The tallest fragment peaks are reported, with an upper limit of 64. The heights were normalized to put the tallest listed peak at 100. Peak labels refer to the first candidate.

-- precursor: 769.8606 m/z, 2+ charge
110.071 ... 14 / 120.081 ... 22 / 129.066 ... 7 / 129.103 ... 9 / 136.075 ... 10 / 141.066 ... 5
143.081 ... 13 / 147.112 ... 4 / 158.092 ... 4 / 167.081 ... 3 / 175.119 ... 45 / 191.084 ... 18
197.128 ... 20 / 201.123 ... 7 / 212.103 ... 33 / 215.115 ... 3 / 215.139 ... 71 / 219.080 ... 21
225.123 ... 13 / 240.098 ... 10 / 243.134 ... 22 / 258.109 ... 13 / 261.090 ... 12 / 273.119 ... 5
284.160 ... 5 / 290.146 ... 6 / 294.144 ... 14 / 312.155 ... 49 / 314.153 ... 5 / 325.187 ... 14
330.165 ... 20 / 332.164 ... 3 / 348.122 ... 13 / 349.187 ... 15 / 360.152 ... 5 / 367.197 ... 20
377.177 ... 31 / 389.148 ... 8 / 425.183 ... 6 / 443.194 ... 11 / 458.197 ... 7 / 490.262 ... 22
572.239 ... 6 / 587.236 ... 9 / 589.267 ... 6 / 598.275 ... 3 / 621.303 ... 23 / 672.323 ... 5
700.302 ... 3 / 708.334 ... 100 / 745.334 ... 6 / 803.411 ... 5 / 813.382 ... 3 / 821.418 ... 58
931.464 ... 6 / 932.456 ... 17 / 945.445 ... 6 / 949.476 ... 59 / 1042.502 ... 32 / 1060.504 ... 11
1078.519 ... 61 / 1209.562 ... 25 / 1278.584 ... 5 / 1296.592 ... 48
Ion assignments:
708.334 y6
215.139 a2
1078.519 y9
949.476 y8
821.418 y7
312.155 b3-H2O
1296.592 y11
175.119 y1
377.177 y3
1209.562 y10
621.303 y5
490.262 y4
243.134 b2
219.080 int. SM
330.165 b3
191.084 int. SM-CO
932.456 y8-NH3
348.122 int. SME
258.109 int. EQ
225.123 b2-H2O
261.090 int. ME
1060.504 y9-H2O
443.194 b4-H2O
240.098 int. EQ-H2O
389.148 int. MEQ
201.123 int. LS
931.464 y8-H2O
572.239 b5-H2O
290.146 y2
803.411 y7-H2O
1278.584 y11-H2O
360.152 y3-NH3
314.153 int. LSM-H2O
273.119 y2-NH3
158.092 y1-NH3
700.302 b6-H2O
332.164 int. LSM
813.382 b7-H2O
Hits:
1. ELSMEQLSMLSDR, probability 0.99
PTMs: none; Explained intensity: 74%; Backbone bonds with an ion: 11 of 12; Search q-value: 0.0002; Source protein: Uncharacterized protein (DPMN_026950, A0A9D4RET4); Species: Dreissena polymorpha; Neutral mass: 1537.707 Da; Order taken from the database: E1-L2

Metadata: In terms of species, the sample is from Dreissena polymorpha. Peptides were generated by digestion with trypsin. Instrument for these spectra: Q Exactive HF.